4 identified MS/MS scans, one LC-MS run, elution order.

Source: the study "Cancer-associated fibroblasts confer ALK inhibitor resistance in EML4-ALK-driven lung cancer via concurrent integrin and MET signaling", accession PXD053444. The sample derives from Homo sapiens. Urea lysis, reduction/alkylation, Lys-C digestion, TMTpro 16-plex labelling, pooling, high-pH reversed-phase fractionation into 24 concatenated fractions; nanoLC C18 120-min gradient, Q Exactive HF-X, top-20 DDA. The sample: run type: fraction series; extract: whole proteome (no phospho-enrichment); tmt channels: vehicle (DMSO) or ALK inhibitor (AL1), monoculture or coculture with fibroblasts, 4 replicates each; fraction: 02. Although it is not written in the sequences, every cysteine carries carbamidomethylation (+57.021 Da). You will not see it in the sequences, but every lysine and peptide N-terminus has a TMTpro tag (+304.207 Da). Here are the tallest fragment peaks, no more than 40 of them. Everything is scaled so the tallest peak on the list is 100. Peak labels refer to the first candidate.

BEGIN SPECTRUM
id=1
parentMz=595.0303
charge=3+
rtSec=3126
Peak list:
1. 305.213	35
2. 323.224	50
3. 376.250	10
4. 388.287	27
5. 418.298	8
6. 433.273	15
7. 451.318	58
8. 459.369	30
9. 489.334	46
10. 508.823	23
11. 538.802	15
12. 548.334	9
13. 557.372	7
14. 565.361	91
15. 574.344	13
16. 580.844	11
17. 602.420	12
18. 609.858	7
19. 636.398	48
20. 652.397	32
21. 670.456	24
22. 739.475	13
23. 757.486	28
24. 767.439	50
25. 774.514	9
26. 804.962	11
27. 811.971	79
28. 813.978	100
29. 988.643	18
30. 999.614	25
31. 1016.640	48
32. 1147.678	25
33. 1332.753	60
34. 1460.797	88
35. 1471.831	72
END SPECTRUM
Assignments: 451.318 y1, 565.361 y2, 636.398 y3, 767.439 y4, 774.514 b4, 1016.640 b6, 508.823 b6^2, 1147.678 b7, 574.344 b7^2, 609.858 b8^2, 1332.753 b9, 548.334 y2-NH3, 557.372 b2-NH3, 670.456 b3-NH3, 757.486 b4-NH3, 999.614 b6-NH3, 988.643 a6, 305.213 intact tag
Top hit: RLLSLEMANK [0.99]
Formula: C66[13C]14H141N17[15N]4O21S
Mass error: +0.4 ppm

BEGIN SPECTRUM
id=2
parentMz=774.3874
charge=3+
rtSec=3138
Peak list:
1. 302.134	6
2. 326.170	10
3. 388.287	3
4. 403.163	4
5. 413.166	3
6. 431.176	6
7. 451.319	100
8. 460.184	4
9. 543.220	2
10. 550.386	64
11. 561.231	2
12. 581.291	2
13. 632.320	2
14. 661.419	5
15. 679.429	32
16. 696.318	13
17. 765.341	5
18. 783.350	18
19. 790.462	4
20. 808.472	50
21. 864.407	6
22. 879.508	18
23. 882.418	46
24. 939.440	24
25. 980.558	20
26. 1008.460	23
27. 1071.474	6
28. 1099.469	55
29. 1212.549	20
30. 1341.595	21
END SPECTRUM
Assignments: 451.319 y1, 550.386 y2, 679.429 y3, 808.472 y4, 879.508 y5, 980.558 y6, 581.291 b2, 696.318 b3, 783.350 b4, 882.418 b5, 939.440 b6, 1099.469 b7, 1212.549 b8, 1341.595 b9, 661.419 y3-H2O, 790.462 y4-H2O, 632.320 b3-CH4SO, 765.341 b4-H2O, 864.407 b5-H2O, 1071.474 a7, 302.134 internal DSV, 403.163 internal CLE, 431.176 internal EDSV, 460.184 internal GCLE
Top hit: M(ox)EDSVGCLETAEEVK [0.99]
Formula: C84[13C]14H163N19[15N]4O36S2
Mass error: -0.9 ppm

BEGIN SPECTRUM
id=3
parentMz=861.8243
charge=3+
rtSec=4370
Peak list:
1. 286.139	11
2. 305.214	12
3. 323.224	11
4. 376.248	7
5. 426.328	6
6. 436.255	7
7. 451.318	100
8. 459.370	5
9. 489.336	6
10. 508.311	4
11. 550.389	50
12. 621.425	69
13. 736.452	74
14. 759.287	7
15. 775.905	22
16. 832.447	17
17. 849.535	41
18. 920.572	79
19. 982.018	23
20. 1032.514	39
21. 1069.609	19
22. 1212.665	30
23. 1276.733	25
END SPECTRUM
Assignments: 451.318 y1, 550.389 y2, 621.425 y3, 736.452 y4, 849.535 y5, 920.572 y6, 376.248 b1, 489.336 b2, 1276.733 b9, 775.905 b11^2, 832.447 b12^2, 982.018 b15^2, 286.139 internal DAV, 305.214 intact tag
Top hit: AISRWSSLACNIALDAVK [0.99]
Formula: C102[13C]14H193N27[15N]4O32S
Mass error: +0.4 ppm

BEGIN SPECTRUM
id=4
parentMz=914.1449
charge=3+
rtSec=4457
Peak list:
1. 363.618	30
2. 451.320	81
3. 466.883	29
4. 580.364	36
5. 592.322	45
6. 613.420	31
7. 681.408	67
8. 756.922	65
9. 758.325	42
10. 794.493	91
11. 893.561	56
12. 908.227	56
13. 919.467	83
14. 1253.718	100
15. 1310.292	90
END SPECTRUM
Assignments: 451.320 y1, 580.364 y2, 681.408 y3, 794.493 y4, 893.561 y5, 592.322 b3, 919.467 b6
Top hit: SEAPETPMEEEAELVLTEK [0.90]
Formula: C106[13C]14H196N22[15N]4O43S
Mass error: +3.9 ppm